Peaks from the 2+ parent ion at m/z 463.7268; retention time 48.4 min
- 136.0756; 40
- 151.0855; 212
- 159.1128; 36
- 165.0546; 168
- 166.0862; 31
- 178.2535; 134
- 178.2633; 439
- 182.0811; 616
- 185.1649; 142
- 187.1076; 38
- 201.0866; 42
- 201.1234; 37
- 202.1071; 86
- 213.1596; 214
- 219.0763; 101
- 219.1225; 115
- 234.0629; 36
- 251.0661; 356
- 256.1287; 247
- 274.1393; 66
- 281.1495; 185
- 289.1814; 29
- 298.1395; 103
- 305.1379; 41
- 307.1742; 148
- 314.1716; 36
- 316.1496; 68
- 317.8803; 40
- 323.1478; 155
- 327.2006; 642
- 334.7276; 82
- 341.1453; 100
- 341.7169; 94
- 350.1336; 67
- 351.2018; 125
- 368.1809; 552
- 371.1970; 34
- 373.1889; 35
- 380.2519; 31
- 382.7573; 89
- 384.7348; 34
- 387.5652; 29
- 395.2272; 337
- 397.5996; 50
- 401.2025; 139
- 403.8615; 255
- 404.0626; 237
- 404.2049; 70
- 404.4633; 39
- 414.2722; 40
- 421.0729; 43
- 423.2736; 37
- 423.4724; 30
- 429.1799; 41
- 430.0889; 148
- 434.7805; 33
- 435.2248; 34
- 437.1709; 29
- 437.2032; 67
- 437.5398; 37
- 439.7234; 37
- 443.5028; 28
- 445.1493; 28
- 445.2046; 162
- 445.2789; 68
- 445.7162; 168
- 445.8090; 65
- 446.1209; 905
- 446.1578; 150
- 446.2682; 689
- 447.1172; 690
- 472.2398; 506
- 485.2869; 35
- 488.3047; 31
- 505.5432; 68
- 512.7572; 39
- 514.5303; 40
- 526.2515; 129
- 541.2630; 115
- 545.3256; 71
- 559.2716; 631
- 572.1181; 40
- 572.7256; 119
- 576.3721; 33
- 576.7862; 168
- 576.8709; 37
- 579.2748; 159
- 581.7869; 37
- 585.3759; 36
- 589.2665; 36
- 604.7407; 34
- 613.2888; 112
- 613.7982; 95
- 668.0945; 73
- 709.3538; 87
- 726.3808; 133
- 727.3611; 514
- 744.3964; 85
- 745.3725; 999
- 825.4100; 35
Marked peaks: 182.0811 y1 +Y, 281.1495 y2 +V, 368.1809 y3 +S, 526.2515 y5 +AS, 613.2888 y6 +S, 201.0866 b2 +AE, 314.1716 b3 +L, 401.2025 b4 +S, 472.2398 b5 +A, 559.2716 b6 +S, 745.3725 b8 +SV, 437.2032 y4-H2O, 541.2630 b6-H2O, 727.3611 b8-H2O, 256.1287 int SSV-H2O, 274.1393 int SSV, 136.0756 imm. Y
Potential peptides:
#1 AELSASSVY (firm, 99%)
Formula: C40H63N9O16 | Theoretical neutral mass: 925.4393 Da | Precursor mass error: -0.2 ppm | Explained intensity: 33% | Bond coverage: 7 of 8 | Measured neutral mass: 925.439 Da | Order not fixed by the main ion series: A1-E2

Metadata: Species sampled: Homo sapiens. The samples were not digested with a protease. Recorded with CID fragmentation (instrument: Orbitrap Fusion Lumos).